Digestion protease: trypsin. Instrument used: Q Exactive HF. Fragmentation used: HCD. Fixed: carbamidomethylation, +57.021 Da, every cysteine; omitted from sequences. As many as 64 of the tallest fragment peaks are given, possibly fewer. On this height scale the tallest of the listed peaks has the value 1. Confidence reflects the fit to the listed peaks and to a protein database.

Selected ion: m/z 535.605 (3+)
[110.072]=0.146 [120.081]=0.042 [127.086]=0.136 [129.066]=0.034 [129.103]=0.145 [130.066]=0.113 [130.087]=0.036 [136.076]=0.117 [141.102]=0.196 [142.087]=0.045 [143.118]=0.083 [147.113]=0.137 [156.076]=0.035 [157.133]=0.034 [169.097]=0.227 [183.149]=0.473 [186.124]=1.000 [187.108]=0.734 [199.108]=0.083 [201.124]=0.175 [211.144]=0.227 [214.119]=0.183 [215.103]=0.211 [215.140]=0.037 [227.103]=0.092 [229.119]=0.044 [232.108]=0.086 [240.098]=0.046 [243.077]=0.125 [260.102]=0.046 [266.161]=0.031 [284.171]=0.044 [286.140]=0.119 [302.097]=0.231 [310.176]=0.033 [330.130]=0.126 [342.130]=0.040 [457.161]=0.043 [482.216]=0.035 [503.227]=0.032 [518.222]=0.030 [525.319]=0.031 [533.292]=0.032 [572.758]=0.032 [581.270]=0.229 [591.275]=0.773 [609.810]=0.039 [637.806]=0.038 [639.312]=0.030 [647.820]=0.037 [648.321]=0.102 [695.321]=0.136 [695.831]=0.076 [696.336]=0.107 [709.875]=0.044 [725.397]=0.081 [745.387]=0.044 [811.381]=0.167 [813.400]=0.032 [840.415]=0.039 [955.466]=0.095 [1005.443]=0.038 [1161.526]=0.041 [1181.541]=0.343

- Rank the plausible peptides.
  NVPLPEDDAEQLHK
P(correct): 0.99

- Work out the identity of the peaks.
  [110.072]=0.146 [Imm-H] [120.081]=0.042 [?] [127.086]=0.136 [?] [129.066]=0.034 [?] [129.103]=0.145 [y1-H2O] [130.066]=0.113 [?] [130.087]=0.036 [y1-NH3] [136.076]=0.117 [?] [141.102]=0.196 [?] [142.087]=0.045 [?] [143.118]=0.083 [?] [147.113]=0.137 [y1] [156.076]=0.035 [?] [157.133]=0.034 [?] [169.097]=0.227 [?] [183.149]=0.473 [?] [186.124]=1.000 [a2] [187.108]=0.734 [?] [199.108]=0.083 [?] [201.124]=0.175 [?] [211.144]=0.227 [?] [214.119]=0.183 [b2] [215.103]=0.211 [?] [215.140]=0.037 [?] [227.103]=0.092 [?] [229.119]=0.044 [?] [232.108]=0.086 [?] [240.098]=0.046 [?] [243.077]=0.125 [?] [260.102]=0.046 [?] [266.161]=0.031 [y2-H2O] [284.171]=0.044 [y2] [286.140]=0.119 [?] [302.097]=0.231 [internal-DDA] [310.176]=0.033 [?] [330.130]=0.126 [?] [342.130]=0.040 [internal-PED] [457.161]=0.043 [?] [482.216]=0.035 [?] [503.227]=0.032 [?] [518.222]=0.030 [?] [525.319]=0.031 [y4] [533.292]=0.032 [?] [572.758]=0.032 [?] [581.270]=0.229 [?] [591.275]=0.773 [y10 2+] [609.810]=0.039 [?] [637.806]=0.038 [?] [639.312]=0.030 [y11-NH3 2+] [647.820]=0.037 [y11 2+] [648.321]=0.102 [?] [695.321]=0.136 [?] [695.831]=0.076 [?] [696.336]=0.107 [y12 2+] [709.875]=0.044 [?] [725.397]=0.081 [y6] [745.387]=0.044 [?] [811.381]=0.167 [?] [813.400]=0.032 [?] [840.415]=0.039 [y7] [955.466]=0.095 [y8] [1005.443]=0.038 [?] [1161.526]=0.041 [?] [1181.541]=0.343 [y10]

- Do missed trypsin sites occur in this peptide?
  None present.

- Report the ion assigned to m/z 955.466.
  What appears at m/z 955.466 is y8, namely the last 8 residues (DDAEQLHK), charge 1+.